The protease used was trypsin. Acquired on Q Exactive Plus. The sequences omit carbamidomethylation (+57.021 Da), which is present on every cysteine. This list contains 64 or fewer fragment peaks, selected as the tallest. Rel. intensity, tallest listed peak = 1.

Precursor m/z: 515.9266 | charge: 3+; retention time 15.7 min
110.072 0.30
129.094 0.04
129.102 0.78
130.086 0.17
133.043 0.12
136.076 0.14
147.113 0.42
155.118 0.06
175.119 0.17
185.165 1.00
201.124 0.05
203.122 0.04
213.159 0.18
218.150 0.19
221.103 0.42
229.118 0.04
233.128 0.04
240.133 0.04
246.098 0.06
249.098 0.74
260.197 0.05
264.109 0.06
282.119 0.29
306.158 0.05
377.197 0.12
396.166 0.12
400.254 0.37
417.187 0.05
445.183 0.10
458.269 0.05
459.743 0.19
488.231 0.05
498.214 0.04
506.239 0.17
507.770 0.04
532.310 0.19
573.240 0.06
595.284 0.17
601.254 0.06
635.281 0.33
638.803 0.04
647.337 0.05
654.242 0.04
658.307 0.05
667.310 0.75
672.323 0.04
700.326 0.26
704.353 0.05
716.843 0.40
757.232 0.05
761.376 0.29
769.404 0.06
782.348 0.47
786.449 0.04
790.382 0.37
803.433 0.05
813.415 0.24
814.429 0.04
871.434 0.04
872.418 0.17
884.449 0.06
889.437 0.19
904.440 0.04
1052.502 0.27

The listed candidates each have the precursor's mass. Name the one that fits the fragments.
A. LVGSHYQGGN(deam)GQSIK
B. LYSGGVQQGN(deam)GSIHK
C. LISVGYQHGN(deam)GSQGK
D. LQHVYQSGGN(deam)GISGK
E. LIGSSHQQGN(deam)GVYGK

It's A: LVGSHYQGGN(deam)GQSIK. The b and y ions that match come to 14 for A, 3 for B, 3 for C, 4 for D and 4 for E.

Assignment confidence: near certain
Fragment assignments:
110.072 → immonium H
129.102 → y1-H2O
130.086 → y1-NH3
136.076 → immonium Y
147.113 → y1
185.165 → a2
201.124 → internal-SI
213.159 → b2
260.197 → y2
264.109 → internal-GSH-H2O
282.119 → internal-GSH
445.183 → internal-GSHY
532.310 → y5
595.284 → y11^2
635.281 → b13-NH3^2
638.803 → y12^2
647.337 → y6
658.307 → y13-H2O^2
667.310 → y13^2
700.326 → b14^2
704.353 → y7
716.843 → y14^2
761.376 → y8
871.434 → y9-H2O
872.418 → y9-NH3
889.437 → y9
1052.502 → y10